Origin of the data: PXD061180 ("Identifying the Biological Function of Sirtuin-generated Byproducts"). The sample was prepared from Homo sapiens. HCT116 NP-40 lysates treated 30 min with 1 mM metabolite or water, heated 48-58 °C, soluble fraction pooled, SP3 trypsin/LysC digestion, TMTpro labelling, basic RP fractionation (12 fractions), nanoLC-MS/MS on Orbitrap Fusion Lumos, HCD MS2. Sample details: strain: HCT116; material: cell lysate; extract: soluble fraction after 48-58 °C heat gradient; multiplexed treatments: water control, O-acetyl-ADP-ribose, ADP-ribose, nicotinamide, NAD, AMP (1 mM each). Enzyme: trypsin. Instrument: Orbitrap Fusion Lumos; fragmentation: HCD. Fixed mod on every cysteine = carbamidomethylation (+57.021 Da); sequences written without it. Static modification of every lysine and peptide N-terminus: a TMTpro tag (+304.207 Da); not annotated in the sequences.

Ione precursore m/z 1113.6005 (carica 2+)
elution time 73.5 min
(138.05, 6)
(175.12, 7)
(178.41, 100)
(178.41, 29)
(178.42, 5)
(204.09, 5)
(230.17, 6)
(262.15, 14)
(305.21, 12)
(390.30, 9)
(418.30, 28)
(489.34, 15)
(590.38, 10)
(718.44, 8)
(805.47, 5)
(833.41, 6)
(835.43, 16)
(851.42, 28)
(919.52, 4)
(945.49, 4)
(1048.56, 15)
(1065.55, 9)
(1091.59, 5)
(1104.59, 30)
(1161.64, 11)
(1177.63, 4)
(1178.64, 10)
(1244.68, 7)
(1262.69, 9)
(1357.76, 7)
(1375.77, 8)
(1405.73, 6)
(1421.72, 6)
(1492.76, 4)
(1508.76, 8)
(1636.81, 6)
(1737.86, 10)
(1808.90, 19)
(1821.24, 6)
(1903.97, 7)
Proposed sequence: LATQSNEITIP[+15.9949]VTFESR, likely, 70%
Precursor neutral mass: 2225.186 Da
What each peak is: y1 = 175.12 | y2 = 262.15 | tag ion = 305.21 | a1 = 390.30 | b1 = 418.30 | b2 = 489.34 | b3 = 590.38 | b4 = 718.44 | b5 = 805.47 | y7-H2O = 833.41 | y7 = 851.42 | b6 = 919.52 | b7 = 1048.56 | y9 = 1065.55 | precursor-H2O 2+ = 1104.59 | b8 = 1161.64 | y10 = 1178.64 | b9-H2O = 1244.68 | b9 = 1262.69 | b10-H2O = 1357.76 | b10 = 1375.77 | y12 = 1421.72 | y13 = 1508.76 | y14 = 1636.81 | y15 = 1737.86 | y16 = 1808.90